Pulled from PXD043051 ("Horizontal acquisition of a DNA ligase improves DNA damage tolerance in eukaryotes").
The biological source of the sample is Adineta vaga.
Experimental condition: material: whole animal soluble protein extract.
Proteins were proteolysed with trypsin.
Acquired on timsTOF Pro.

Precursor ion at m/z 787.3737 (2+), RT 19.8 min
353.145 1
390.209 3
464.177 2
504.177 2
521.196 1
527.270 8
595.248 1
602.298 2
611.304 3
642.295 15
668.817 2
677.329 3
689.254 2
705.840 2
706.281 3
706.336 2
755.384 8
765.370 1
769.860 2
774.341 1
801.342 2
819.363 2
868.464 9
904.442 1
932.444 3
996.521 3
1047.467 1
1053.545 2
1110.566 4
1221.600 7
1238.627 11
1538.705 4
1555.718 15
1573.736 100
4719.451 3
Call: YGDQGGQLIDHSQR
Estimated probability: 0.99
Precursor error: +3.0 ppm
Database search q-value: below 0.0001
Peak identities: [(390.21, "y3"), (464.18, "b4"), (504.18, "b5-NH3"), (521.20, "b5"), (527.27, "y4"), (611.30, "y11-NH3^2+"), (642.30, "y5"), (668.82, "y12-NH3^2+"), (677.33, "y12^2+"), (689.25, "b7-NH3"), (705.84, "y13^2+"), (706.28, "b7"), (706.34, "y13^2+ isotope"), (755.38, "y6"), (819.36, "b8"), (868.46, "y7"), (932.44, "b9"), (996.52, "y8"), (1047.47, "b10"), (1053.55, "y9"), (1110.57, "y10"), (1221.60, "y11-NH3"), (1238.63, "y11"), (1573.74, "precursor")]